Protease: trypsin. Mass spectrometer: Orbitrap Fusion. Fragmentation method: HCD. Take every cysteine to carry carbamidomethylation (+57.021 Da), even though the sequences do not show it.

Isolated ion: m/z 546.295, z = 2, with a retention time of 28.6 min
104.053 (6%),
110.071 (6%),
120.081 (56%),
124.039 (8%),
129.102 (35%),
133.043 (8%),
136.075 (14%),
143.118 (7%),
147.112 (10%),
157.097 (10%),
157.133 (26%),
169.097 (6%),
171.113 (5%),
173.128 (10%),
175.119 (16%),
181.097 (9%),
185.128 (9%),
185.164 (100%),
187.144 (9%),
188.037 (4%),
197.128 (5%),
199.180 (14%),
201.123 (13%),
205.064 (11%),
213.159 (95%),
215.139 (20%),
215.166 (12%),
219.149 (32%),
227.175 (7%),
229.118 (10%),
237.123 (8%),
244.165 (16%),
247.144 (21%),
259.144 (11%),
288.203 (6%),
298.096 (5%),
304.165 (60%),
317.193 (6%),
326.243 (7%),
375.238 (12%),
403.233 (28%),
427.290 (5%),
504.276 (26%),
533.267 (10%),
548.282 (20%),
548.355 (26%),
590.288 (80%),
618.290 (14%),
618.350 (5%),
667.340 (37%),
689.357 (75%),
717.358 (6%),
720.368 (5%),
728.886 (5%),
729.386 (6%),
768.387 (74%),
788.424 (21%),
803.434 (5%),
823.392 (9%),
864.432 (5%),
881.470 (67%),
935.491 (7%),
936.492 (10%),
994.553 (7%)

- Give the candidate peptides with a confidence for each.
  GVFVVGSEAAR
Match confidence: firm, 99%

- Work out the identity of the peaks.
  {"175.119": "y1", "317.193": "y3", "533.267": "y5", "590.288": "y6", "689.357": "y7", "788.424": "y8", "935.491": "y9", "157.097": "b2", "304.165": "b3", "403.233": "b4", "129.102": "a2", "375.238": "a4", "120.081": "F immonium"}

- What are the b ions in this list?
  b2, b3 and b4.